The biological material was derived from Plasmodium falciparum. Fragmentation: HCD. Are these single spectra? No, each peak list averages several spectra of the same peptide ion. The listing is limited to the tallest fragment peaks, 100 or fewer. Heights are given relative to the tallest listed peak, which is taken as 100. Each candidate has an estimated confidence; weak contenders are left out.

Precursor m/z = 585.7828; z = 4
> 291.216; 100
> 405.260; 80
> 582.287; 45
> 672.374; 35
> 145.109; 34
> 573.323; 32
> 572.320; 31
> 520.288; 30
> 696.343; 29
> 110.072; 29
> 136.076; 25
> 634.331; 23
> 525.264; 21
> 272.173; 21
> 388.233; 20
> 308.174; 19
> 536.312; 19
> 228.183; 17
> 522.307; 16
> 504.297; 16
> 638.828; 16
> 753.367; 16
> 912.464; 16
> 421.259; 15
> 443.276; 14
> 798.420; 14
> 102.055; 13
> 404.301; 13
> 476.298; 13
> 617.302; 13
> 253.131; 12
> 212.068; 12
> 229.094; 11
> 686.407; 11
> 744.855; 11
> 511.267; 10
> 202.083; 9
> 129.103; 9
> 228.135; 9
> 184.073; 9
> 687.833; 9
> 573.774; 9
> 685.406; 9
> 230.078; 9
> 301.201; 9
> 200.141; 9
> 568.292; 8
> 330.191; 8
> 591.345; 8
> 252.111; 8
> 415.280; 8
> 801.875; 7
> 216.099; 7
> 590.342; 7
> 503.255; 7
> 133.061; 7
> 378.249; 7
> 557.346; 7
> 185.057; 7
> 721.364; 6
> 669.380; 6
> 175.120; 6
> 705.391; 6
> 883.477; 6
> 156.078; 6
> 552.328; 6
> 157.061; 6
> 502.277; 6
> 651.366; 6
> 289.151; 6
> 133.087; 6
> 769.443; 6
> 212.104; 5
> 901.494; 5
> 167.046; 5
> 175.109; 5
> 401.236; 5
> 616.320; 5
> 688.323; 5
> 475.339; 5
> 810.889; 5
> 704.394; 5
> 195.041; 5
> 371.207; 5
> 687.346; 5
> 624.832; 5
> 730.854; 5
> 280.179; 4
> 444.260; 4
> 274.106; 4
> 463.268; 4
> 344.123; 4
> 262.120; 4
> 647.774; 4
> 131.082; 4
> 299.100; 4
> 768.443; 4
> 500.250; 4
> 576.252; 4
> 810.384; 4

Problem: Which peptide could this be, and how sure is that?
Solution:
- [iTRAQ4plex]-YITFENHNLDNNSNDNK[iTRAQ4plex] (prob. 0.99)

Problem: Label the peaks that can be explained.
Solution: y1 291.216; y2 405.260; y3 520.288; y4 634.331; y5 721.364; b1 308.174; b2 421.259; b3 522.307; b4 669.380; b5 798.420; b6 912.464; b7^2+ 525.264; b8^2+ 582.287; b9^2+ 638.828; b10^2+ 696.343; b11^2+ 753.367; b12^2+ 810.384; y2-NH3 388.233; y3-H2O 502.277; y4-H2O 616.320; y4-NH3 617.302; b3-H2O 504.297; b4-H2O 651.366; b8-NH3^2+ 573.774; b10-NH3^2+ 687.833; b11-NH3^2+ 744.855; b12-NH3^2+ 801.875; a1 280.179; int NS-H2O 184.073; int NL-CO 200.141; int NS 202.083; int NL 228.135; int NN 229.094; int DN 230.078; int NH 252.111; int DNN 344.123; imm E 102.055; imm H 110.072; imm Y 136.076; cleaved tag 145.109; b10-NH3^2+ 13C 688.323; b12^2+ 13C 810.889